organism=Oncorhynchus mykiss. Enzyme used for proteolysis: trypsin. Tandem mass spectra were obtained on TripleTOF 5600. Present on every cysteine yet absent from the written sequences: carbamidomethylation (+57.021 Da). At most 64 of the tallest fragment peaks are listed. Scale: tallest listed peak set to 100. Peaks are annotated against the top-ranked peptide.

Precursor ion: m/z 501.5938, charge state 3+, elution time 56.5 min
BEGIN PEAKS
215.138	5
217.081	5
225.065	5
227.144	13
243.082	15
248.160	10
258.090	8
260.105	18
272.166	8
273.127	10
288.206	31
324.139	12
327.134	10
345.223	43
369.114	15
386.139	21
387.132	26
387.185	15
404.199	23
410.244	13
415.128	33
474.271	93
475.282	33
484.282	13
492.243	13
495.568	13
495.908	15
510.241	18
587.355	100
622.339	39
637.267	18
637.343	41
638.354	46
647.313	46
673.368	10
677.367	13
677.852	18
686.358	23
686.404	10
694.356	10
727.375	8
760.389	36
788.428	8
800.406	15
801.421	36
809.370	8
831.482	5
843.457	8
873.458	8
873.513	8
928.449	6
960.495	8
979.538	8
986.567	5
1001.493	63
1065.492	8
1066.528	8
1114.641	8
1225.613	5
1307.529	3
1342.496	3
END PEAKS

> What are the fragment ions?
248.160 y2
647.313 y5
760.389 y6
986.567 y8
1114.641 y9
622.339 y10²⁺
686.358 y11²⁺
260.105 b2
492.243 y4-H2O
677.367 y11-H2O²⁺
677.852 y11-NH3²⁺
243.082 b2-NH3

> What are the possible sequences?
MQEQLLIHDFTK
Confidence: near certain, 99%
Runners-up: n/a

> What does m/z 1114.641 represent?
m/z 1114.641 = y9; the last 9 residues (QLLIHDFTK), charge 1+.

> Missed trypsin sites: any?
Zero missed sites.

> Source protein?
EH domain containing 2 (ehd2b, A0A8C7TE60), residues 356 to 367 (shared; other genes: 1).